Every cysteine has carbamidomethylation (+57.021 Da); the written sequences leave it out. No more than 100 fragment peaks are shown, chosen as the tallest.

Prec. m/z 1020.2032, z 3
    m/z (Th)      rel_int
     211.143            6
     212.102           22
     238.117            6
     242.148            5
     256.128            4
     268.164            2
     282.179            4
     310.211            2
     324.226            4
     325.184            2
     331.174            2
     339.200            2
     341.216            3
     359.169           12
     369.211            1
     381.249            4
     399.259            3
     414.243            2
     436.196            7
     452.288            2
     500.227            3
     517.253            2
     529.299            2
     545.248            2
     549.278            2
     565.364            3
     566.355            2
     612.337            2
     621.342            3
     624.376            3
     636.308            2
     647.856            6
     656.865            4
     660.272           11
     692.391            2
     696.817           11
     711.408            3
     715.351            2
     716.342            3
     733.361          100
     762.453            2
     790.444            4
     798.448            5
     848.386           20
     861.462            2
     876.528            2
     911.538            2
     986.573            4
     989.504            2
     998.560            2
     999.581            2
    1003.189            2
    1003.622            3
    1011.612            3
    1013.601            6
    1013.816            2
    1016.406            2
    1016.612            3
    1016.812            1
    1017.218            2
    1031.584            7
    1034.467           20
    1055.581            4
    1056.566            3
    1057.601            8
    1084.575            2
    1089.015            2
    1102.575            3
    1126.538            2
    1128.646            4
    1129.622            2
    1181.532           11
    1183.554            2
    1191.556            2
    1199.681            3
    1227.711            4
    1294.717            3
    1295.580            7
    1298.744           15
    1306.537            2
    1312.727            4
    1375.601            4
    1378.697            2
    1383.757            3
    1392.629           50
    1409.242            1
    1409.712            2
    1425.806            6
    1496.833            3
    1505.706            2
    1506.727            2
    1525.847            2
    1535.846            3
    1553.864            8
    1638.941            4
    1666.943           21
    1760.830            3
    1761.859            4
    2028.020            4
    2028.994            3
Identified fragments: 436.196 = y3 +TCR | 549.278 = y4 +I | 636.308 = y5 +S | 733.361 = y6 +P | 848.386 = y7 +D | 1034.467 = y8 +W | 1181.532 = y9 +F | 1295.580 = y10 +N | 1392.629 = y11 +P | 696.817 = y11 2+ | 1505.706 = y12 +L | 1760.830 = y15 +PSA | 1126.538 = y20 2+ | 242.148 = b3 +VAA | 339.200 = b4 +P | 452.288 = b5 +I | 565.364 = b6 +L | 1031.584 = b10 | 1128.646 = b11 +P | 1227.711 = b12 +V | 1298.744 = b13 +A | 1553.864 = b16 +PSA | 1666.943 = b17 +L | 715.351 = y6-H2O | 716.342 = y6-NH3 | 1375.601 = y11-NH3 | 1535.846 = b16-H2O | 1638.941 = a17 | 211.143 = internal PI | 212.102 = internal PN | 238.117 = internal APS-H2O | 256.128 = internal APS | 268.164 = internal PVA | 282.179 = internal API | 324.226 = internal PIL | 325.184 = internal LPN | 359.169 = internal PNF | 369.211 = internal PSAL | 545.248 = internal PNFW | 566.355 = internal PILLE | 660.272 = internal PNFWD
Peptide matches:
- VAAPILLESHPVAPSALPNFWDPSITCR (prob. 99%)
Modifications: only the fixed ones
Intensity explained: 70%
Backbone bonds with an ion: 19 of 27
From protein: NADH:flavin oxidoreductase/NADH oxidase (Moth_2056, Q2RGT7)
Position in protein: 117-144
Organism: Moorella thermoacetica
Observed mass: 3057.588 Da
Probably mixed in: VVTVVPNLFYEEQYCYGSLSSPLPAAR, 3+, precursor 1020.51. Ions: 399.259 = b4 | 414.243 = y4 | 624.376 = y6 | 711.408 = y7 | 998.560 = y10 | 1055.581 = y11

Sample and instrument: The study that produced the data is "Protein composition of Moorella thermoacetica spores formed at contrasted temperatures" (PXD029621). Organism(s): Moorella thermoacetica ATCC 39073. Experimental condition: strain: ATCC 39073; material: spores; treatment: sporulation at 55 °C; medium: meat liver agar; extract: total spore protein extract. The peptides come from proteins digested with trypsin. Precursors were fragmented using HCD; instrument: Exactive Plus.